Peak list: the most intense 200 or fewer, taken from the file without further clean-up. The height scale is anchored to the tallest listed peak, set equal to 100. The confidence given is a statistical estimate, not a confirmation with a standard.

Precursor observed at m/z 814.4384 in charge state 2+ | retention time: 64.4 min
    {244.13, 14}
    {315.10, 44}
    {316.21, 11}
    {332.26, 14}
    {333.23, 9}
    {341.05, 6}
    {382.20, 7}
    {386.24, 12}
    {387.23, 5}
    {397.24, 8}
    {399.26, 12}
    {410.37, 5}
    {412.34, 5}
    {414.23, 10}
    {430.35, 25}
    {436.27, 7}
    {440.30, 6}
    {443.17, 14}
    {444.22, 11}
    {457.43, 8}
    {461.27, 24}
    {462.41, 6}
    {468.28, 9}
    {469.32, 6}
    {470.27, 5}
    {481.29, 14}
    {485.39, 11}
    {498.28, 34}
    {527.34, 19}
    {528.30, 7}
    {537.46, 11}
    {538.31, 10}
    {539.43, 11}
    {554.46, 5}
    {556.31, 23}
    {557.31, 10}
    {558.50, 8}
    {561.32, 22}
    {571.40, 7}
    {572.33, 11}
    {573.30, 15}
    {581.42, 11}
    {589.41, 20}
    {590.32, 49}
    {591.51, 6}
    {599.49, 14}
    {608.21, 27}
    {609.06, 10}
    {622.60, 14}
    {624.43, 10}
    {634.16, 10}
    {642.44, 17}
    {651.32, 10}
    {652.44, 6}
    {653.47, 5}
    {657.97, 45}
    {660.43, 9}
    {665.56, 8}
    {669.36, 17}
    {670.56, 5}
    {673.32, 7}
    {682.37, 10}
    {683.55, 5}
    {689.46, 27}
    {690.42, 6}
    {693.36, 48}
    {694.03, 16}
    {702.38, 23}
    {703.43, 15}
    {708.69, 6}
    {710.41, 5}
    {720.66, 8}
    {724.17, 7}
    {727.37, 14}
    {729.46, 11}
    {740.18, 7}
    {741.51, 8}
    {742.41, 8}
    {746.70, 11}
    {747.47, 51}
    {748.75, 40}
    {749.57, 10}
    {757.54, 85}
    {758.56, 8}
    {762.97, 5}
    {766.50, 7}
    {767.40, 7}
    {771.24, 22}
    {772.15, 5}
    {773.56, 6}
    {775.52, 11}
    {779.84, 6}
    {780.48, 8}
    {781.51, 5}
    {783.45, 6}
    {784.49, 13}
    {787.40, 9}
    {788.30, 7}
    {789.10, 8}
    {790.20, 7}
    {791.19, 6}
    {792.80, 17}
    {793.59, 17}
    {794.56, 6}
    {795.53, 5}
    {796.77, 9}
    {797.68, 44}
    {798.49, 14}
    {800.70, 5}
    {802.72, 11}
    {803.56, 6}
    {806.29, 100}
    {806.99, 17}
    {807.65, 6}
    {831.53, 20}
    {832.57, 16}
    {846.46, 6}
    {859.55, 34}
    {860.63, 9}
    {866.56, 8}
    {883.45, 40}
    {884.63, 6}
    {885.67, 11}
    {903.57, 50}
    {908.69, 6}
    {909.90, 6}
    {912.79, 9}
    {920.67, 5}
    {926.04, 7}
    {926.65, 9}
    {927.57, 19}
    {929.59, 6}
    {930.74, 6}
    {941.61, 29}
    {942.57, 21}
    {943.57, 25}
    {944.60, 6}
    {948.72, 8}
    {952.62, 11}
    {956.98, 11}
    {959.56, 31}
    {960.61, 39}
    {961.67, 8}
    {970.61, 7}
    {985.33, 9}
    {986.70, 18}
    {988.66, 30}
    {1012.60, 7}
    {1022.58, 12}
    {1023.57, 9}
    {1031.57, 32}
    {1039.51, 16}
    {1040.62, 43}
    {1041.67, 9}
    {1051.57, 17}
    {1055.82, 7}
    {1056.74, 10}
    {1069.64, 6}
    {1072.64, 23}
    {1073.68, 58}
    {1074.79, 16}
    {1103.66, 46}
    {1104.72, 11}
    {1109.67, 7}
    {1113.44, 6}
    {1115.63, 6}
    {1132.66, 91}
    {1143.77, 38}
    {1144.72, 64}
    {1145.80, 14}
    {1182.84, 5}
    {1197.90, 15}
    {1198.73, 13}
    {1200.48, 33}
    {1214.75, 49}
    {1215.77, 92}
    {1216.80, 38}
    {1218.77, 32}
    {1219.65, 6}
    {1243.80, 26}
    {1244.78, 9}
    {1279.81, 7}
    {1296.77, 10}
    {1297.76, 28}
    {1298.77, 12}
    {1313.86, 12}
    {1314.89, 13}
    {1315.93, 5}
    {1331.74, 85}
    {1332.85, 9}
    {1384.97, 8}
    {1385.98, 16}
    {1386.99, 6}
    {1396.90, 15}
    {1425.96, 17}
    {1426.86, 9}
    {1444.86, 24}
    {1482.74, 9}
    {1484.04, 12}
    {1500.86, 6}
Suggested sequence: DQAVAALQELKEQGK (99%)
PTMs: none
Chemical formula: C69H118N20O25
Calculated monoisotopic mass: 1626.8577 Da
Share of listed intensity explained: 19%
Taxon: Staphylococcus aureus
Observed mass: 1626.862 Da
Peak annotations:
y3 +QGK: 332.26
y4 +E: 461.27
y5 +K: 589.41
y6 +L: 702.38
y7 +E: 831.53
y8 +Q: 959.56
y9 +L: 1072.64
y10 +A: 1143.77
y11 +A: 1214.75
y12 +V: 1313.86
y13 +A: 1384.97
y13++: 693.36
b2 +DQ: 244.13
b3 +A: 315.10
b4 +V: 414.23
b5 +A: 485.39
b6 +A: 556.31
b7 +L: 669.36
b8 +Q: 797.68
b9 +E: 926.65
b10 +L: 1039.51
b12 +KE: 1296.77
y5-H2O: 571.40
b4-NH3: 397.24
b5-NH3: 468.28
b6-NH3: 539.43
b8-NH3: 780.48
b10-NH3: 1022.58
b12-NH3: 1279.81
a4: 386.24
a5: 457.43
y4 13C: 462.41
b6 13C: 557.31
b7 13C: 670.56
b8 13C: 798.49
b10-NH3 13C: 1023.57

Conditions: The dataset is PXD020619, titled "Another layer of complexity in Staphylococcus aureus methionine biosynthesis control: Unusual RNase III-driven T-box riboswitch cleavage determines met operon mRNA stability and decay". Sample from Staphylococcus aureus subsp. aureus str. Newman. Conditions of this sample: strain: Newman; material: cells; medium: chemically defined medium without methionine; treatment: methionine addition after methionine deprivation; dose: 10 mM methionine; time: 240 min after methionine addition; method: Orbitrap Elite, label-free. enzyme=trypsin. Fragmentation type: CID. Low-resolution MS/MS; allow 0.5 m/z on fragment masses.